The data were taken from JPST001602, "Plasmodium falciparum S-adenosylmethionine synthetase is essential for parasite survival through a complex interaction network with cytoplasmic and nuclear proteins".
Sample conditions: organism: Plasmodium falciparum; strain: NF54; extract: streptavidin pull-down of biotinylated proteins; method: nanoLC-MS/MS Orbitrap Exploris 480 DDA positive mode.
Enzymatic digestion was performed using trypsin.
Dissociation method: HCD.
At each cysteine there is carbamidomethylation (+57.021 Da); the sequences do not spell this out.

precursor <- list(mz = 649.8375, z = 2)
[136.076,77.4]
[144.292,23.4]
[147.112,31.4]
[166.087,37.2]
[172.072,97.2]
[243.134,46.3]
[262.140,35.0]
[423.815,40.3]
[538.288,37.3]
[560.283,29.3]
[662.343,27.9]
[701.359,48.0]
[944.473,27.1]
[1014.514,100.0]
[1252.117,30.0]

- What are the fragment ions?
  136.076: Y immonium, 147.112: y1, 172.072: b2, 243.134: internal EI, 262.140: y2, 538.288: y4, 1014.514: y8

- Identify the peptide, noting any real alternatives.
  1. GNIAEIYYLDK (99%)

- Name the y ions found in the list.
  y1, y2, y4 and y8.

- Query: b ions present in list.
  b2.

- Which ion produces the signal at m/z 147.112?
  The identity of the m/z 147.112 peak is y1: the last residue (K), charge 1+.

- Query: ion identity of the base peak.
  The ion at m/z 1014.514 is y8, corresponding to the last 8 residues (AEIYYLDK), charge 1+.